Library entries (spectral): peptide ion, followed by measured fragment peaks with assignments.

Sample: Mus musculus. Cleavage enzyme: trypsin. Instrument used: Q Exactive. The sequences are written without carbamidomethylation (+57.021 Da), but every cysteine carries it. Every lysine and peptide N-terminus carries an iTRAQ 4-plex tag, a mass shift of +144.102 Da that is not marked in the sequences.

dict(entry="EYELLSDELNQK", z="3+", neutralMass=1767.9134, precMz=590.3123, data=[(102.055, 889, "E immonium"), (110.071, 2593), (120.081, 1636), (133.043, 742), (136.076, 1242, "Y immonium"), (145.109, 3178, "intact tag"), (175.119, 1936), (183.149, 735), (187.108, 1022), (188.151, 755), (203.066, 1135, "int SD"), (211.144, 1044), (215.103, 858), (216.146, 775), (228.182, 1405), (245.077, 895, "int DE"), (263.106, 1180), (274.152, 1319, "b1+"), (291.215, 8759, "y1+"), (295.674, 758), (305.161, 749), (348.237, 895), (349.199, 1811), (401.263, 1373, "y2-H2O+"), (402.247, 2390, "y2-NH3+"), (405.258, 1931), (419.273, 1637, "y2+"), (426.283, 1190), (434.288, 799), (437.215, 1369, "b2+"), (449.284, 2318), (462.283, 3840), (475.263, 2568), (479.310, 1032), (492.290, 1935), (516.290, 1899, "y3-NH3+"), (533.316, 4931, "y3+"), (538.263, 996, "a3+"), (539.368, 1036), (562.347, 743), (564.310, 2304), (566.258, 9760, "b3+"), (573.264, 809), (579.323, 2033), (608.388, 870), (618.375, 969), (646.402, 1516, "y4+"), (651.349, 1028, "a4+"), (662.325, 1708), (663.380, 1677), (666.354, 2248), (679.342, 9999, "b4+"), (699.398, 1184), (703.427, 3977), (753.386, 3244), (792.427, 2221, "b5+"), (857.460, 1296), (917.521, 2961), (923.535, 1199), (967.483, 991), (977.497, 760, "y7+"), (994.485, 1804, "b7+"), (1036.618, 1059), (1123.526, 847, "b8+")])
Chance of being right: 99%

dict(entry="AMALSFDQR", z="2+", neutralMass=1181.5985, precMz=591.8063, data=[(110.071, 1682), (120.081, 810, "F immonium"), (136.076, 1136), (145.108, 3820, "intact tag"), (145.114, 619), (158.092, 432, "y1-NH3+"), (169.134, 754), (174.136, 1047), (175.119, 1952, "y1+"), (188.151, 632, "a1+"), (197.129, 272), (202.131, 2212), (216.146, 1229, "b1+"), (227.103, 308), (230.198, 876), (258.193, 936), (268.141, 407), (269.125, 324), (285.167, 388, "y2-H2O+"), (286.151, 1278, "y2-NH3+"), (291.215, 1838), (303.177, 8549, "y2+"), (313.176, 314), (319.192, 288, "a2+"), (320.688, 259), (321.205, 1002), (345.225, 370), (347.188, 1121, "b2+"), (349.199, 983), (367.209, 792), (390.165, 283), (390.229, 611, "a3+"), (402.246, 440), (404.726, 837), (405.258, 397), (416.261, 263), (418.225, 3277, "b3+"), (420.256, 402), (422.217, 262), (446.272, 547), (463.258, 266), (480.245, 311), (503.313, 471, "a4+"), (517.311, 895), (531.309, 999, "b4+"), (532.359, 259), (563.279, 565), (600.330, 782, "b5-H2O+"), (618.341, 502, "b5+"), (652.305, 1100, "y5+"), (671.386, 921), (672.369, 627), (712.361, 291), (729.390, 2247), (765.390, 1010, "y6+"), (828.458, 718), (836.426, 1423, "y7+"), (880.437, 742, "b7+"), (907.502, 400), (908.487, 524), (925.510, 9999), (967.466, 2065, "y8+"), (1038.503, 3280), (1038.601, 1024)])
Chance of being right: 99%